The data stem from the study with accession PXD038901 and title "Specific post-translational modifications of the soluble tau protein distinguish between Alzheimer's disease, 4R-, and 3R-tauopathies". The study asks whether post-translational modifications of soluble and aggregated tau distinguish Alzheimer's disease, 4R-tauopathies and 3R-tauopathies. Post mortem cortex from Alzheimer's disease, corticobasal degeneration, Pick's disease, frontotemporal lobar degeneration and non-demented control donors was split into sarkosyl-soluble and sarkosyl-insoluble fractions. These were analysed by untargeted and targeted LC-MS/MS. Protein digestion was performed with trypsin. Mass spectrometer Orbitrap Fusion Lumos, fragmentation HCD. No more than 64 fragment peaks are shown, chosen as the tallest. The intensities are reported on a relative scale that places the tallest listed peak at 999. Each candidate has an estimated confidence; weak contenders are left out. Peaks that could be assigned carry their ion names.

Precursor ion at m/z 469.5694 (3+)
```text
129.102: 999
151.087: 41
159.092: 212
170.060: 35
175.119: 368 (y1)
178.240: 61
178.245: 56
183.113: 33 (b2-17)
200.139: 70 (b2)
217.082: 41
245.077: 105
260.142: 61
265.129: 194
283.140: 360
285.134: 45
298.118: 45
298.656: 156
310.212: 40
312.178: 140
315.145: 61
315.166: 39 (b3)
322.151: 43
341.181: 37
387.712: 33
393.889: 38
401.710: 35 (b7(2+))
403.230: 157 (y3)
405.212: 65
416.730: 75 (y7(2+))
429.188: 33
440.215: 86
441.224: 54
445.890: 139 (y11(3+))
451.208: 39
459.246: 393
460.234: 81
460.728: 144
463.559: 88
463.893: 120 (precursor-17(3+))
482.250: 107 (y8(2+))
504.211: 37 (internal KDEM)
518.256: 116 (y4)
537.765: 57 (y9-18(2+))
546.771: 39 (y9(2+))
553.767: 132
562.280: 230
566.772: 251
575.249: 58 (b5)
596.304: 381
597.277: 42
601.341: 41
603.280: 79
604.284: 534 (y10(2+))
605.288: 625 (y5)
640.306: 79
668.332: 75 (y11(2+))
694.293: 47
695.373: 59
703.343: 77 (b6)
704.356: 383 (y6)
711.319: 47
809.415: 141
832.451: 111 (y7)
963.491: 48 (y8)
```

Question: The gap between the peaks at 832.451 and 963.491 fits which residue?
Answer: The observed gap, 131.040, agrees with the residue mass of methionine (M), 131.040.

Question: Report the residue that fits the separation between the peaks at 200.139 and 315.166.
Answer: Here the gap is 115.027, a match for aspartate (D) with its residue mass of 115.027.

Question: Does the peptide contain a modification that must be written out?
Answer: No, there is none to report.

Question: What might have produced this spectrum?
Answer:
  AKDEMKVSDLDR [very high]